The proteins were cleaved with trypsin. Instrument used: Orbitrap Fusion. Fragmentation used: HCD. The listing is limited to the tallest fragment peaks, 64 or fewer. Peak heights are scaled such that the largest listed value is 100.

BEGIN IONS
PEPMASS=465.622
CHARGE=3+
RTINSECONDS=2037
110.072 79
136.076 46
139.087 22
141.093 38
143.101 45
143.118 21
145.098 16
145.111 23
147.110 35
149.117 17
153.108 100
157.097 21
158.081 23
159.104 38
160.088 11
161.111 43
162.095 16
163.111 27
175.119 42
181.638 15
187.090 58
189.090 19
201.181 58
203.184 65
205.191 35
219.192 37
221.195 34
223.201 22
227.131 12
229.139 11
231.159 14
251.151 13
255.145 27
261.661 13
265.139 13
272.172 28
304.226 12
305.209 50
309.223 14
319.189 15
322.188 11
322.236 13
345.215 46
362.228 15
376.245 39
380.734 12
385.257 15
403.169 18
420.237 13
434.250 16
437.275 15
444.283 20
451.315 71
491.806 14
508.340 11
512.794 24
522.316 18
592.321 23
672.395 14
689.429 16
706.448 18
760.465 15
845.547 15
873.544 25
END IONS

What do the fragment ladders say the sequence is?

The neutral mass is 1393.844 Da for the 3+ precursor at m/z 465.622.

y series, read from the C-terminus, starting from water plus a proton (19.018):
y1 175.119: +156.101 = R
y2 272.172: +97.053 = P
y3 385.257: +113.085 = L/I
y4 522.316: +137.059 = H
y6 706.448: +184.132 = a gap, perhaps A + L/I
Gap between the last y ion and the whole peptide (MH+): 688.40 = a gap, left open

b ladder from the N-terminus, baseline proton = 1.007:
b? 689.429: +688.422 = a gap, left open
b? 760.465: +71.036 = A
b? 873.544: +113.079 = L/I

Sequence with mass gaps: [gap 688.422]ALHLPR. Leu and Ile weigh the same, so both are written L.

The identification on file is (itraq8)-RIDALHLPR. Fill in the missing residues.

688.422: (itraq8)-RID, 688.417 by calculation
Total: 1393.846 Da calculated, 1393.844 Da from the precursor.

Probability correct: 99%
Annotated peaks: 110.07 (imm(H)); 175.12 (y1); 231.16 (b1^2); 255.15 (y2-NH3); 261.66 (y4^2); 272.17 (y2); 322.19 (internal-ALH); 345.22 (b3^2); 380.73 (b4^2); 385.26 (y3); 437.28 (b5^2); 522.32 (y4); 672.40 (b3-NH3); 689.43 (b3); 706.45 (y6); 760.47 (b4); 845.55 (a5); 873.54 (b5)